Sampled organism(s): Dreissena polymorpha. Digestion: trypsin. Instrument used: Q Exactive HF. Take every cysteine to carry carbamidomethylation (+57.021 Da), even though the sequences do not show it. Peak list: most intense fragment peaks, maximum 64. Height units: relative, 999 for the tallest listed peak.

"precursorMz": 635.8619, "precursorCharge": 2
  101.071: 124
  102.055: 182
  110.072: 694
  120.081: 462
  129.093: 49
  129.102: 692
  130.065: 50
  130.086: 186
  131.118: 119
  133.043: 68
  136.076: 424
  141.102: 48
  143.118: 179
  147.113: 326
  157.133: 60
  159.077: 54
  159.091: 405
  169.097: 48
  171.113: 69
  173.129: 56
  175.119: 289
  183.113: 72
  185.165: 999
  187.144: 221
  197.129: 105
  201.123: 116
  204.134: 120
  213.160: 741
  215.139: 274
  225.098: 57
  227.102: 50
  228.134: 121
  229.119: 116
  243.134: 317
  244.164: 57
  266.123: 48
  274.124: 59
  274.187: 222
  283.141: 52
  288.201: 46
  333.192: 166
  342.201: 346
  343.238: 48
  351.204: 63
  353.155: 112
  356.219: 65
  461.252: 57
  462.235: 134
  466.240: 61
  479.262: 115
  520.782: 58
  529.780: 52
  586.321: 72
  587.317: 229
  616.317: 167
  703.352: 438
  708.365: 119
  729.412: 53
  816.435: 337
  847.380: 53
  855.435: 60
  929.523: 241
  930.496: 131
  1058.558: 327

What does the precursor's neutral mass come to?
The calculation (m/z − 1.00728) × 2 returns 1269.709 Da.

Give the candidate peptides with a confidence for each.
VLEILSHQFGK (prob. 99%)

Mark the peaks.
  147.11 y1+
  204.13 y2+
  351.20 y3+
  479.26 y4+
  616.32 y5+
  703.35 y6+
  816.44 y7+
  929.52 y8+
  1058.56 y9+
  529.78 y9++
  586.32 y10++
  213.16 b2+
  342.20 b3+
  129.10 y1-H2O+
  130.09 y1-NH3+
  333.19 y3-H2O+
  461.25 y4-H2O+
  462.24 y4-NH3+
  520.78 y9-H2O++
  185.17 a2+
  173.13 internal-LS-CO
  183.11 internal-LS-H2O
  201.12 internal-LS
  215.14 internal-LE-CO
  225.10 internal-SH
  243.13 internal-LE
  266.12 internal-HQ
  353.16 internal-SHQ
  356.22 internal-LEI
  466.24 internal-LSHQ
  101.07 immonium Q
  102.06 immonium E
  110.07 immonium H
  120.08 immonium F

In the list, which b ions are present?
b2 and b3.

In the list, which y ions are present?
y1, y2, y3, y4, y5, y6, y7, y8, y9 and y10.